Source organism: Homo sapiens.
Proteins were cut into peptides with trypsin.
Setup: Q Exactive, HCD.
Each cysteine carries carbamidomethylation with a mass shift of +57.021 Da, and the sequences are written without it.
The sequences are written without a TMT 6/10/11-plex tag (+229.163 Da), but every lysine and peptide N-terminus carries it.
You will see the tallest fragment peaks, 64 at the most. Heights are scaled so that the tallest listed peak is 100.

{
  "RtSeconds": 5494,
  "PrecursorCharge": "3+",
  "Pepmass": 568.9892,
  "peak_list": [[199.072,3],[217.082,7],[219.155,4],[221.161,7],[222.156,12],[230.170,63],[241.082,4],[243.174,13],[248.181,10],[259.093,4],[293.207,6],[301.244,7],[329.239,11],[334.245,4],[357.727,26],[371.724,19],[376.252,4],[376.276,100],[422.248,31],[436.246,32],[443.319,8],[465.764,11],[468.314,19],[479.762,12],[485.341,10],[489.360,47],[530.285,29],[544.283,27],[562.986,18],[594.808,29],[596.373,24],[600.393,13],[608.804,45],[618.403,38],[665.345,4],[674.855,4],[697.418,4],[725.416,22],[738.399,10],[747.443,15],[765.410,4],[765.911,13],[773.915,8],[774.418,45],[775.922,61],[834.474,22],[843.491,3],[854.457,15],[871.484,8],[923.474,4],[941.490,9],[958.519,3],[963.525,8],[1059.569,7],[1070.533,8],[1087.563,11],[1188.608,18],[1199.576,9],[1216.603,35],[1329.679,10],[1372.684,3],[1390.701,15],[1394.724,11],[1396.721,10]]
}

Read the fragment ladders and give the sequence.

The neutral mass of the precursor (m/z 568.9892, 3+) is 1703.946 Da.

y fragments, read from the C-terminus, starting with one water and one proton (19.018):
y1 376.276: +357.258 = K(+229.16)
y2 489.360: +113.084 = L/I
y3 618.403: +129.043 = tentatively E
y4 747.443: +129.040 = E
y5 834.474: +87.031 = S
y6 963.525: +129.051 = E
From the last y ion to the intact peptide (MH+): 741.43 = a gap of unknown composition

b series, N-terminal end first, starting from the mass of a proton (1.007):
b1 329.239: +328.232 = V with the terminal +229.16
b2 485.341: +156.102 = R
b? 871.484: +386.143 = a gap of unknown composition
b? 958.519: +87.035 = S
b? 1087.563: +129.044 = E
b? 1216.603: +129.040 = tentatively E
b? 1329.679: +113.076 = L/I
Gap from the last b ion to MH+ - H2O: 357.26 = K(+229.16)

Joining the ladders at b 485.341 and y 963.525: 257.09 = a gap that could be C(+57.02) + P, or E + Q

What the steps support is VR(257.09 Da)ESE(129.040 Da)LK; they leave the rest open. Mass does not tell L from I, so L stands for either.

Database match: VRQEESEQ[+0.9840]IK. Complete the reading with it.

QE accounts for the 257.09 gap (calc. 257.101).
Q[+0.9840] accounts for the 129.040 gap (calc. 129.043).
Whole peptide: calculated 1703.946 Da, measured 1703.946.

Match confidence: 0.99
Matched peaks:
- 199.07: int ES-H2O
- 217.08: int ES
- 230.17: intact tag
- 241.08: int EE-H2O
- 243.17: b2²⁺
- 259.09: int EE
- 301.24: a1
- 329.24: b1
- 371.72: b4²⁺
- 376.28: y1
- 436.25: b5²⁺
- 468.31: b2-NH3
- 479.76: b6²⁺
- 485.34: b2
- 489.36: y2
- 544.28: b7²⁺
- 562.99: prec-H2O³⁺
- 596.37: b3-NH3
- 600.39: y3-H2O
- 608.80: b8²⁺
- 618.40: y3
- 665.35: b9²⁺
- 725.42: b4-NH3
- 747.44: y4
- 834.47: y5
- 843.49: a5
- 854.46: b5-NH3
- 871.48: b5
- 941.49: b6-NH3
- 958.52: b6
- 963.53: y6
- 1059.57: a7
- 1070.53: b7-NH3
- 1087.56: b7
- 1188.61: a8
- 1199.58: b8-NH3
- 1216.60: b8
- 1329.68: b9